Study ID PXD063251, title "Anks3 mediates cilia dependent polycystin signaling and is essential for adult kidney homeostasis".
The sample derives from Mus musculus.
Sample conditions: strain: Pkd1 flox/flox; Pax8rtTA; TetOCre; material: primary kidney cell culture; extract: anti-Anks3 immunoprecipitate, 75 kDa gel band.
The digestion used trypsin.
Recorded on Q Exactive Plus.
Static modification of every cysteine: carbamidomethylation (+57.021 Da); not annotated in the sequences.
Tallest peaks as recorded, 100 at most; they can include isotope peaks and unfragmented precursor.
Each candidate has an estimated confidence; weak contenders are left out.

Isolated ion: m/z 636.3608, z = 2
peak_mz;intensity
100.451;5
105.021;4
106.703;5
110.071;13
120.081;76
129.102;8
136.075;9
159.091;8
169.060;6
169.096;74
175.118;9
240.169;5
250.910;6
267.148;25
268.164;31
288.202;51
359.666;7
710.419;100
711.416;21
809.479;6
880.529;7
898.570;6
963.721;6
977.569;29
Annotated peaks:
175.118,y1 +R
288.202,y2 +I
710.419,y6
809.479,y7 +V
880.529,y8 +A
977.569,y9 +P
267.148,a2
169.096,internal-PA
268.164,internal-PAV
120.081,imm F
Interpretation: FFPAVPLPDIR
Reliability: 0.99
Alternative assignments: none in contention
Mods: none
Chemical formula: C63H94N14O14
Mass error: -0.3 ppm
Intensity explained: 79%
Backbone bonds with an ion: 6 of 10
From protein: Meiosis regulator and mRNA stability factor 1 (Marf1, Q8BJ34)
Species: Mus musculus
Residues whose order the peaks leave open: P6-D9